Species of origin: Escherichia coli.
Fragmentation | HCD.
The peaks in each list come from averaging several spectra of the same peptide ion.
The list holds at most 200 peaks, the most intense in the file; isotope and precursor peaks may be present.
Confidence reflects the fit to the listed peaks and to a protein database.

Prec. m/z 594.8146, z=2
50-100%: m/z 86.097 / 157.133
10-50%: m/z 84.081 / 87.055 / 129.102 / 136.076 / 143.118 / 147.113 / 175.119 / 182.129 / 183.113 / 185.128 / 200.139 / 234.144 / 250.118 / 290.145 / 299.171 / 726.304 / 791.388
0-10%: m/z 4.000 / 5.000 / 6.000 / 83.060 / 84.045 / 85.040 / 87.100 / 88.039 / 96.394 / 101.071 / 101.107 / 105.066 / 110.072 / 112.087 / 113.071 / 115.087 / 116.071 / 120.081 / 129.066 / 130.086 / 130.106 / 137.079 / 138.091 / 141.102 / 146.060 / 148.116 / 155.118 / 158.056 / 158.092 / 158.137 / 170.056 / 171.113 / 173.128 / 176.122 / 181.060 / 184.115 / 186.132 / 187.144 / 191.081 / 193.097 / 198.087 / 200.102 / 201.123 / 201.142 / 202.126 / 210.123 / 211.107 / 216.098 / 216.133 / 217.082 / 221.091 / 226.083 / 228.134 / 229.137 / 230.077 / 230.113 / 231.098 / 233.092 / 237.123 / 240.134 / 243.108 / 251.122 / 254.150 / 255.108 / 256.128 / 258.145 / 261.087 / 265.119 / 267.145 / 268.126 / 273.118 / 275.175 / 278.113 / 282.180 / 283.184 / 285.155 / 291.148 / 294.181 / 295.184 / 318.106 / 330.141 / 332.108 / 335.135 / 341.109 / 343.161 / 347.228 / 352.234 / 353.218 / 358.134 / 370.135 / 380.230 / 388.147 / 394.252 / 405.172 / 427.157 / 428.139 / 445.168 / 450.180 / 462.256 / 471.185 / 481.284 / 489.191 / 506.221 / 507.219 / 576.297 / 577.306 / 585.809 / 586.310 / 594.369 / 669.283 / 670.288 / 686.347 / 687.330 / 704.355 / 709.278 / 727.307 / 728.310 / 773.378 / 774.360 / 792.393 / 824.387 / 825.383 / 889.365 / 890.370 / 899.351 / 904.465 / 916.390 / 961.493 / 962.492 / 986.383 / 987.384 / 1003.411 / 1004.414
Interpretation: QVGLSQNDLSK
Posterior probability: 99%
PTMs: none; Calculated mass: 1187.6146 Da; Cleavages seen: 9 of 10; Order not fixed by the main ion series: Q1-V2
Peak labels: 84.045 is immonium Q-NH3, 84.081 is immonium K-NH3, 86.097 is immonium L/I, 87.055 is immonium N, 87.100 is immonium L/I 13C, 88.039 is immonium D, 101.071 is a1, 101.107 is immonium K, 129.102 is y1-H2O, 130.086 is y1-NH3, 130.106 is y1-H2O 13C, 147.113 is y1, 148.116 is y1 13C, 200.139 is a2, 201.142 is a2 13C, 210.123 is b2-H2O, 211.107 is b2-NH3, 216.133 is y2-H2O, 228.134 is b2, 229.137 is b2 13C, 234.144 is y2, 240.134 is int. GLS-H2O, 258.145 is int. GLS, 267.145 is b3-H2O, 268.126 is b3-NH3, 285.155 is b3, 330.141 is int. SQN, 343.161 is int. NDL, 347.228 is y3, 358.134 is int. QND, 380.230 is b4-H2O, 445.168 is int. SQND, 462.256 is y4, 576.297 is y5, 577.306 is y5 13C, 585.809 is parent-H2O(2+), 586.310 is parent-H2O(2+) 13C, 686.347 is y6-H2O, 687.330 is y6-NH3, 704.355 is y6, 773.378 is y7-H2O, 774.360 is y7-NH3, 791.388 is y7, 792.393 is y7 13C, 824.387 is b8-H2O, 825.383 is b8-H2O 13C, 904.465 is y8, 961.493 is y9, 962.492 is y9 13C